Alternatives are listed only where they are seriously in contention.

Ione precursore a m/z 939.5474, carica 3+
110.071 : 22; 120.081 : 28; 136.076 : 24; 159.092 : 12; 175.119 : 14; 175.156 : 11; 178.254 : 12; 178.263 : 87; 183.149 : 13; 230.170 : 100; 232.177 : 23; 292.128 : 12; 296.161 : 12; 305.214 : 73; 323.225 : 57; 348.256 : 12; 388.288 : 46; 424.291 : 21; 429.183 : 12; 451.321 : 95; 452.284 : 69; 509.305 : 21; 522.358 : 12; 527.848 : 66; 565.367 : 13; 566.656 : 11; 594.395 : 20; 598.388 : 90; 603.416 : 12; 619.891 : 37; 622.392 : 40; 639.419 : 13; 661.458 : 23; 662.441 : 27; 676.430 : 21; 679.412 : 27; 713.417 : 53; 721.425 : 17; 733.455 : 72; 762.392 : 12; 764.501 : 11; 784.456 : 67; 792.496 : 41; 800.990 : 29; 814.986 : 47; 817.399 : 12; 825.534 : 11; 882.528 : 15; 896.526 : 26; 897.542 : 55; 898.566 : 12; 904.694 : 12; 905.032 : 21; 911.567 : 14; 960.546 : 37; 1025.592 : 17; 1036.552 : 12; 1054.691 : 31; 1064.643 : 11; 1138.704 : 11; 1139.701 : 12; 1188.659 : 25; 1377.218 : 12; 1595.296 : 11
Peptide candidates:
1. [+304.2071]-FGIK[+304.2071]PSINYYQLADFK[+304.2071] 0.99
Mods: a TMTpro tag on the N-terminus, a TMTpro tag on K4 and a TMTpro tag on K16 | Backbone bonds with an ion: 14 of 15 | Protein: Ribonuclease T2-B (Rnaset2b, C0HKG6) | Protein positions: 158-173 | Taxon: Mus musculus | Order not fixed by the main ion series: P5-S6
Ion assignments: 451.32 = y1, 598.39 = y2, 713.42 = y3, 784.46 = y4, 897.54 = y5, 1025.59 = y6, 1188.66 = y7, 452.28 = b1, 509.31 = b2, 622.39 = b3, 1054.69 = b4, 527.85 = b4^2, 619.89 = b6^2, 676.43 = b7^2, 733.46 = b8^2, 814.99 = b9^2, 896.53 = b10^2, 960.55 = b11^2, 424.29 = a1, 594.40 = a3, 292.13 = internal-YQ, 603.42 = internal-GIK[+304.2071], 120.08 = imm. F, 136.08 = imm. Y, 305.21 = intact tag

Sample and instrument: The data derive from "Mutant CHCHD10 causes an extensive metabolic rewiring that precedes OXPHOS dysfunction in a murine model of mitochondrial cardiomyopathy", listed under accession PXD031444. The analysed material came from Mus musculus. Conditions of this sample: material: heart. Proteins were subjected to digestion with trypsin. The spectra come from Orbitrap Fusion Lumos, and fragmentation was by HCD.